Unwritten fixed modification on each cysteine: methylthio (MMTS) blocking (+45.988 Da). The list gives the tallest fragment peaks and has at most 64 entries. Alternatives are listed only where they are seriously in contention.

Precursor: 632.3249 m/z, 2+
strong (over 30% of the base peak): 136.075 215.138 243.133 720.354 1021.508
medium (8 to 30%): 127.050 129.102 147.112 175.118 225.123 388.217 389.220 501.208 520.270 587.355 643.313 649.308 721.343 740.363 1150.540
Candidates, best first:
#1 LESTIAETQGSK, 0.99
Modified residues: none
Calculated mass: 1262.6354 Da
Intensity explained: 70%
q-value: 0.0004
Taxon: Saccharomyces cerevisiae
Neutral mass: 1262.635 Da
Residues whose order the peaks leave open: S3-I5, T8-S11
Explained peaks: 129.102 is y1-H2O, 147.112 is y1, 215.138 is a2, 225.123 is b2-H2O, 243.133 is b2, 520.270 is y5, 649.308 is y6, 720.354 is y7, 1021.508 is y10, 1150.540 is y11

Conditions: Sampled organism(s): Saccharomyces cerevisiae. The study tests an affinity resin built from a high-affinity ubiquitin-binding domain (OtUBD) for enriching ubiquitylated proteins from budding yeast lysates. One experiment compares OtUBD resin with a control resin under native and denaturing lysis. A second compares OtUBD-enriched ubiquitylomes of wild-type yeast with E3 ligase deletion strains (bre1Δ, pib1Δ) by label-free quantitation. enzyme=trypsin. Acquisition was done on Q Exactive.